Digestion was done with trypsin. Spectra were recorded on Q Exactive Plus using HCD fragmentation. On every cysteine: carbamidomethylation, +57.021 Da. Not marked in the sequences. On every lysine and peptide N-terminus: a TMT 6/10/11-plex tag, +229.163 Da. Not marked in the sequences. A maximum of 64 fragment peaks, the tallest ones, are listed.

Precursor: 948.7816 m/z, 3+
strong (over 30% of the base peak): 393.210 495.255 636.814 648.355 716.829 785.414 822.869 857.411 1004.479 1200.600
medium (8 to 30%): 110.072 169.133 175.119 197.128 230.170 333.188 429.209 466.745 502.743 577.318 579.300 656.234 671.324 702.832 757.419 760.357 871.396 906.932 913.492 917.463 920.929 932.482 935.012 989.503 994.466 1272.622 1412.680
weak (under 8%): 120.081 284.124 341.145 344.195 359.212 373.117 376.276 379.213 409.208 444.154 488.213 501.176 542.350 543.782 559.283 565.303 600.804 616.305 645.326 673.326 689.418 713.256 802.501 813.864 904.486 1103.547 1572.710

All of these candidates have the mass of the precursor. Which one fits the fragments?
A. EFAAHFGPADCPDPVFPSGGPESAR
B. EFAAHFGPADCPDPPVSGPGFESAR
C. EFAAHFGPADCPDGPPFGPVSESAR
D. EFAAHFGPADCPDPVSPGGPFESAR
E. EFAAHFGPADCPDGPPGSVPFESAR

Choose A, EFAAHFGPADCPDPVFPSGGPESAR. Matches (b and y ions) = 33 for A, 23 for B, 21 for C, 27 for D and 21 for E.

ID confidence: 0.99
Annotated peaks: [(110.072, "immonium H"), (120.081, "immonium F"), (169.133, "PV-28 internal"), (175.119, "y1"), (197.128, "PV internal"), (230.170, "tag ion"), (284.124, "PAD internal"), (333.188, "y3"), (341.145, "GPAD internal"), (344.195, "PVF internal"), (359.212, "b1"), (373.117, "DCP internal"), (393.210, "b5(2+)"), (409.208, "PDPV internal"), (429.209, "y9(2+)"), (444.154, "PADC internal"), (466.745, "b6(2+)"), (495.255, "b7(2+)"), (502.743, "y10(2+)"), (543.782, "b8(2+)"), (559.283, "y5"), (577.318, "b3"), (579.300, "b9(2+)"), (600.804, "y12(2+)"), (616.305, "y6"), (636.814, "b10(2+)"), (648.355, "b4"), (656.234, "PADCPD internal"), (673.326, "y7"), (716.829, "b11(2+)"), (757.419, "a5"), (760.357, "y8"), (785.414, "b5"), (813.864, "b13-18(2+)"), (822.869, "b13(2+)"), (857.411, "y9"), (871.396, "b14(2+)"), (904.486, "a6"), (920.929, "b15(2+)"), (932.482, "b6"), (989.503, "b7"), (994.466, "b16(2+)"), (1004.479, "y10"), (1103.547, "y11"), (1200.600, "y12"), (1272.622, "b10"), (1412.680, "y14"), (1572.710, "y15")]